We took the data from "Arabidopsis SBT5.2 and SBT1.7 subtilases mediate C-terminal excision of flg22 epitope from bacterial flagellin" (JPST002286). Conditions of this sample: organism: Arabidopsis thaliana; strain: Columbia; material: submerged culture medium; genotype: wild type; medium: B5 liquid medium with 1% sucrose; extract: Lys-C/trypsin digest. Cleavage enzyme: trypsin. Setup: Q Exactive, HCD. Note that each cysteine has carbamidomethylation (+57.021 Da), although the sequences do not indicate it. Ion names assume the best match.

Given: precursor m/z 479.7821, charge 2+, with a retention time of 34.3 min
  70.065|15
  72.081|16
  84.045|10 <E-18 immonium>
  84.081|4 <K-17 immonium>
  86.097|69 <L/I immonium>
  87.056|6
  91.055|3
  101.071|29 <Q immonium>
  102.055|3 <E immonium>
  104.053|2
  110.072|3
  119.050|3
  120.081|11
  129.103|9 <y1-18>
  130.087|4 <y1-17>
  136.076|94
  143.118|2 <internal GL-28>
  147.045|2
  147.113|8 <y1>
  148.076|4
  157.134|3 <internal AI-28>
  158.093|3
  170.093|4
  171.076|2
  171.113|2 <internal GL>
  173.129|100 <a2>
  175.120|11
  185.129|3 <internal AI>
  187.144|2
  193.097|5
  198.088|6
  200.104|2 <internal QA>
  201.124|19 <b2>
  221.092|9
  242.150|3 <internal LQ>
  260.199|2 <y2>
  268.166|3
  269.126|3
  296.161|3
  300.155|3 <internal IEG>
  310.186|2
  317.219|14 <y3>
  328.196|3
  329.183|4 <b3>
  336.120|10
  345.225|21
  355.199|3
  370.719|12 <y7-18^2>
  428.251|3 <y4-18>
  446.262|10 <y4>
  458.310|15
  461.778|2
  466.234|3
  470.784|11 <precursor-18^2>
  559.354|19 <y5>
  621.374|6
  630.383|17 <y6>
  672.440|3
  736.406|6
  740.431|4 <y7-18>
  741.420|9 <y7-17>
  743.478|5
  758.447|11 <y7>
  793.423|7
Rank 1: SLQAIEGLK
Estimated probability: 99%
Formula: C42H75N11O14
Monoisotopic mass: 957.5495 Da
Mass error: +0.2 ppm
Intensity explained: 57%
Source protein: Chaperonin GroEL (groEL, Q87X14)
Protein positions: 422-430
Measured neutral mass: 957.550 Da
Apparently also in the isolation window: YGDYIGIR (2+, m/z 478.75): y1 175.120, b2 221.092, b3 336.120, y3 345.225, y4 458.310, y5 621.374, y6 736.406, y7 793.423